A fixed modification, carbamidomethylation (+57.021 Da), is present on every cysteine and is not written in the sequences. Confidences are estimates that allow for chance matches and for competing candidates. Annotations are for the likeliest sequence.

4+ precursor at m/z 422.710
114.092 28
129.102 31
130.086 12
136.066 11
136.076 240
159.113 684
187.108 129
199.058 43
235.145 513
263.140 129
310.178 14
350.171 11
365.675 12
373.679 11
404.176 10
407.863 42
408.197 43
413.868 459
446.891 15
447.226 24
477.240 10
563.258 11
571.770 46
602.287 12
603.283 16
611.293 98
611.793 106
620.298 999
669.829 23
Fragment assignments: 620.298 (y11 2+); 159.113 (a2); 235.145 (internal VY-CO); 413.868 (y11 3+); 136.076 (imm(Y)); 263.140 (internal VY); 187.108 (b2); 611.793 (y11-H2O 2+ M+1); 611.293 (y11-H2O 2+); 571.770 (y10 2+); 129.102 (y1-H2O); 669.829 (y12 2+); 446.891 (y12 3+); 310.178 (y2); 602.287 (b11-NH3 2+); 130.086 (y1-NH3); 563.258 (y10-NH3 2+); 350.171 (b3)
Leading candidate: SVYVPGNHTHQASYK, probability 0.90
Modifications: none | Chemical formula: C75H110N22O23 | Calculated monoisotopic mass: 1686.8114 Da | Protein: Sec1 family domain-containing protein 2 (SCFD2, Q8WU76) | Residues: 559-573 | Neutral mass: 1686.811 Da

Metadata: The sample derives from Homo sapiens. The digesting enzyme was trypsin. Note that fragmentation was by HCD.